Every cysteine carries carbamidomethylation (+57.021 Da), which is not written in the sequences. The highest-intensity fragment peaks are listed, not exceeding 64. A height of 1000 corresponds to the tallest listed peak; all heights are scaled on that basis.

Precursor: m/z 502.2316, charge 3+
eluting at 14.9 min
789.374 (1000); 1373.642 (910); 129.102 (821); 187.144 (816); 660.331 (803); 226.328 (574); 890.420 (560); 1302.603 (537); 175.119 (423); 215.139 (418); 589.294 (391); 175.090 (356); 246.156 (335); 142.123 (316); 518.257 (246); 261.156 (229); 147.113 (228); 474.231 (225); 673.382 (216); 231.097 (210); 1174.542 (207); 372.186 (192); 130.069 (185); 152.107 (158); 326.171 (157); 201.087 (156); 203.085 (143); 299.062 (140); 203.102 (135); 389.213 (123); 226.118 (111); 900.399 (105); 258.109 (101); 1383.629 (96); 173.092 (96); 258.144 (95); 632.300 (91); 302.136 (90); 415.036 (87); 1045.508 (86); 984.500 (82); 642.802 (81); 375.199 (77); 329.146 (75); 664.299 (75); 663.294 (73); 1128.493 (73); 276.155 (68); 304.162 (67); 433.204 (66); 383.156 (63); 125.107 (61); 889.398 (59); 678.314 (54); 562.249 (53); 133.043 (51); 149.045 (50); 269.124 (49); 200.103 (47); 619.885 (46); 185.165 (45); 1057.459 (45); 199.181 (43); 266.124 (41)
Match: MAQERQEQEEAR
Confidence: 99%
Mods: none | Explained intensity: 25% | Cleavages seen: 9 of 11 | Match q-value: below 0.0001 | Species: Rattus norvegicus | Measured neutral mass: 1503.673 Da | Order not shown by the fragments: Q6-E7, Q8-E9
Ion assignments: y(11) at 1373.642 | y(10) at 1302.603 | y(1) at 175.119 | a(2) at 175.090 | y(2) at 246.156 | y(9) at 1174.542 | b(2) at 203.085 | y(5) at 632.300 | y(8) at 1045.508 | y(10)-H2O++ at 642.802 | y(3) at 375.199 | internal-AQE at 329.146 | y(7) at 889.398 | y(11)-H2O++ at 678.314
Likely interfering peptide: LTEAAEQNK (2+), giving y(1) at 147.113 | b(2) at 215.139 | y(2) at 261.156 | y(3) at 389.213 | y(4) at 518.257 | y(5) at 589.294 | y(6) at 660.331 | y(7) at 789.374 | y(8) at 890.420

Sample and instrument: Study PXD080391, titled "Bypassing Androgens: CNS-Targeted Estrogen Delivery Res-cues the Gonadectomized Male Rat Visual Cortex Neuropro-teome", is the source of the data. The specimen is from Rattus norvegicus. Conditions of this sample: strain: Brown Norway; material: visual cortex; treatment: orchiectomy. The sample was digested using trypsin. Data were collected on Orbitrap Exploris 480.